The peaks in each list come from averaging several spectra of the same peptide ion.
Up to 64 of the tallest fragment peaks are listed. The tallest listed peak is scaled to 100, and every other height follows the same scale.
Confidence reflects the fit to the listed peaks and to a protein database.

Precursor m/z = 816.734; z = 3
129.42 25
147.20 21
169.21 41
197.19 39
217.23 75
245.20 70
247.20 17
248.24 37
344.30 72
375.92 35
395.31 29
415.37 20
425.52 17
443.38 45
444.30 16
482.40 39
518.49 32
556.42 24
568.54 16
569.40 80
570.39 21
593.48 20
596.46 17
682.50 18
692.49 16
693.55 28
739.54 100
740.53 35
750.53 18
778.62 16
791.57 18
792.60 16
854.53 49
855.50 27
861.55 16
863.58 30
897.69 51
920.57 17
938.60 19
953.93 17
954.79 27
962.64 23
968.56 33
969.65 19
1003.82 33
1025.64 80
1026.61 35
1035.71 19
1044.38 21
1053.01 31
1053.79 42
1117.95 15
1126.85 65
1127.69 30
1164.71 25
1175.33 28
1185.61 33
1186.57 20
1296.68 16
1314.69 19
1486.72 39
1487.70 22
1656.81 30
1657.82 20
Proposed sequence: VPFVVLHGIGDEC(cam)GNDGLSSFTK
ID confidence: very high, 99%
Mods: carbamidomethylation on C13; Intensity explained: 66%; Cleavages seen: 21 of 22
Fragment annotation:
* 739.54 = y7
* 569.40 = y5
* 1025.64 = y10
* 344.30 = b3
* 1126.85 = y21++
* 897.69 = y17++
* 854.53 = y8
* 443.38 = b4
* 169.21 = a2
* 1486.72 = y14
* 197.19 = b2
* 482.40 = y4
* 248.24 = y2
* 740.53 = y7 isotope
* 1026.61 = y10 isotope
* 1185.61 = y11
* 968.56 = y9
* 1003.82 = y19++
* 1053.01 = y20++
* 1656.81 = y16
* 395.31 = y3
* 1175.33 = y22++
* 962.64 = b9
* 1487.70 = y14 isotope
* 147.20 = y1
* 570.39 = y5 isotope
* 415.37 = a4
* 1657.82 = y16 isotope
* 593.48 = y11++
* 1186.57 = y11 isotope
* 969.65 = y9 isotope
* 1314.69 = y12
* 682.50 = y6
* 791.57 = y15-H2O++
* 425.52 = b8++
* 953.93 = y18++
* 444.30 = b4 isotope
* 1296.68 = y12-H2O

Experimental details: The sample analysed here came from Zea mays. Fragment ions were generated by HCD. The fragment scans are low resolution (about ±0.5 m/z).